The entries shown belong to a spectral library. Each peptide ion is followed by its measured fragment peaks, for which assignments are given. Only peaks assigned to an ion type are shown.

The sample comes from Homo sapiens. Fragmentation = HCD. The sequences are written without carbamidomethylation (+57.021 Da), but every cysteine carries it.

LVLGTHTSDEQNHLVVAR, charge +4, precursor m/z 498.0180
171.112 -- 61 [LG internal]
175.118 -- 242 [y1+]
185.164 -- 1000 [a2+]
189.086 -- 91 [TS internal]
213.159 -- 345 [b2+]
229.129 -- 57 [y2-NH3+]
239.113 -- 172 [TH internal]
246.156 -- 125 [y2+]
251.149 -- 94 [HL internal]
345.223 -- 169 [y3+]
347.720 -- 123 [y6++]
409.216 -- 71 [LGTH internal]
444.291 -- 635 [y4+]
502.587 -- 190 [y13+++]
524.282 -- 72 [y9-H2O++]
533.293 -- 130 [y9++]
555.275 -- 214 [y15+++]
557.374 -- 507 [y5+]
592.970 -- 454 [y16+++]
625.995 -- 97 [y17+++]
634.317 -- 141 [y11++]
676.337 -- 109 [y12-NH3++]
684.845 -- 318 [y12++]
694.434 -- 171 [y6+]
744.367 -- 64 [y13-H2O++]
744.861 -- 80 [y13-NH3++]
753.375 -- 118 [y13++]
808.473 -- 111 [y7+]
Match probability: 99%

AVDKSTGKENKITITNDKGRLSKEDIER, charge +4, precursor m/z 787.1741
143.118 -- 406 [a2+]
171.113 -- 214 [b2+]
175.119 -- 195 [y1+]
244.129 -- 244 [DK internal]
417.244 -- 218 [y3+]
571.297 -- 63 [b11-NH3++]
579.809 -- 380 [b11++]
601.826 -- 40 [y10++]
627.344 -- 124 [b12-H2O++]
636.349 -- 409 [b12++]
663.365 -- 44 [y17+++]
665.873 -- 639 [y11++]
686.876 -- 138 [b13++]
715.893 -- 193 [y25++++]
716.141 -- 101 [y25++++ iso1]
743.420 -- 102 [b14++]
780.410 -- 129 [y13++]
782.922 -- 509 [prec-NH3++++]
783.170 -- 453 [prec-NH3++++ iso1]
830.930 -- 307 [y14++]
848.796 -- 39 [y22+++]
849.125 -- 105 [y22+++ iso1]
882.478 -- 168 [y23+++]
887.474 -- 278 [y15++]
898.465 -- 67 [b9-H2O+]
908.474 -- 121 [b17++]
910.476 -- 82 [b25+++]
911.487 -- 417 [y24+++]
929.487 -- 106 [y16-NH3++]
937.997 -- 1000 [y16++]
954.196 -- 138 [y25+++]
992.536 -- 193 [y26+++]
992.864 -- 476 [y26+++ iso1]
994.538 -- 513 [y17++]
Match probability: 99%

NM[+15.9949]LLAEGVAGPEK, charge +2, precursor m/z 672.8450
198.088 -- 130 [b2-CH4SO+]
245.059 -- 123 [b2-NH3+]
262.086 -- 1000 [b2+]
285.156 -- 110 [GVAG internal]
311.172 -- 159 [b3-CH4SO+]
347.175 -- 53 [a3+]
373.211 -- 141 [y3+]
375.171 -- 520 [b3+]
430.231 -- 285 [y4+]
488.254 -- 110 [b4+]
501.268 -- 278 [y5+]
600.337 -- 51 [y6+]
640.852 -- 53 [prec-CH4SO++]
657.359 -- 350 [y7+]
786.402 -- 318 [y8+]
827.404 -- 109 [b8-NH3+]
857.439 -- 904 [y9+]
970.523 -- 676 [y10+]
1083.608 -- 546 [y11+]
Match probability: 99%